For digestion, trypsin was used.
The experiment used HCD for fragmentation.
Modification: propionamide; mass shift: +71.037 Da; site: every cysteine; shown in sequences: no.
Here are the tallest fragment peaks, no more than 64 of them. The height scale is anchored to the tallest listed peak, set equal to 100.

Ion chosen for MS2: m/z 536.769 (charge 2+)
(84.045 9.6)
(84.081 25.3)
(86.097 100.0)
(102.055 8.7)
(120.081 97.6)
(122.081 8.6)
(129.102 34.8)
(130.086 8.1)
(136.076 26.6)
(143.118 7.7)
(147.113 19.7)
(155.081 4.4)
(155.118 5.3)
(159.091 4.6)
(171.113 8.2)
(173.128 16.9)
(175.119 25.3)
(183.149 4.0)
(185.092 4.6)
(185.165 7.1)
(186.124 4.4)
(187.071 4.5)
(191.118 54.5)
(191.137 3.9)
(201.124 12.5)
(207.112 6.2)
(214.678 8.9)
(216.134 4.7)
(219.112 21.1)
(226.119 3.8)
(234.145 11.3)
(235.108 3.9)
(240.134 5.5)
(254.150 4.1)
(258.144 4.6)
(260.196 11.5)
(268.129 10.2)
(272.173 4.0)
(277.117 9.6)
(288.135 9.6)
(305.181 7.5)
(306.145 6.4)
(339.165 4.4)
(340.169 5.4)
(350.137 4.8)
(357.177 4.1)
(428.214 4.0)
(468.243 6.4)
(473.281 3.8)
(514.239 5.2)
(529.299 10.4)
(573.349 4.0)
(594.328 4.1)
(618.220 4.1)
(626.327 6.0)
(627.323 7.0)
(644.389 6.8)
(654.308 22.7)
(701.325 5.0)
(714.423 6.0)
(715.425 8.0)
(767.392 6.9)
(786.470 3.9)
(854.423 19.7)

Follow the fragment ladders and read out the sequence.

For the precursor at m/z 536.769 in charge state 2+, the neutral mass is 1071.523 Da.

y-ion ladder, read starting at the C-terminus, from H2O plus a proton (19.018):
y1 147.113: +128.095 = K
y2 234.145: +87.032 = S
y3 305.181: +71.036 = A
y4 468.243: +163.062 = Y
y? 654.308: +186.065 = a gap (could be W, or A + D, or E + G, in either order)
y? 767.392: +113.084 = L/I
y? 854.423: +87.031 = S
Whole peptide (MH+) minus the last y ion: 218.11 = a gap (could be A + F, in either order)

b series, reading in from the N-terminus, initial value a proton (1.007):
b2 219.112: +218.105 = a gap (could be A + F, in either order)
b3 306.145: +87.033 = S

Together the steps give [218.105 Da]SL[186.065 Da]YASK, with each open stretch written as its mass. L stands for leucine or isoleucine, which have the same mass.

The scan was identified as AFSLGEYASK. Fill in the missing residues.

218.105: AF, 218.106 by calculation
186.065: GE, 186.064 by calculation
Its calculated mass is 1071.524 Da, and the precursor gives 1071.523.

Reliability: very strong, 99%
Ions assigned: 147.11 [y1]; 234.15 [y2]; 305.18 [y3]; 468.24 [y4]; 654.31 [y6]; 767.39 [y7]; 854.42 [y8]; 219.11 [b2]; 306.15 [b3]; 129.10 [y1-H2O]; 130.09 [y1-NH3]; 216.13 [y2-H2O]; 288.14 [b3-H2O]; 191.12 [a2]; 143.12 [int. LG-CO]; 171.11 [int. LG]; 173.13 [int. SL-CO]; 187.07 [int. GE]; 201.12 [int. SL]; 207.11 [int. FS-CO]; 235.11 [int. FS]; 240.13 [int. SLG-H2O]; 258.14 [int. SLG]; 350.14 [int. GEY]; 84.05 [immonium E-H2O]; 84.08 [immonium K-NH3]; 86.10 [immonium L/I]; 102.06 [immonium E]; 120.08 [immonium F]; 136.08 [immonium Y]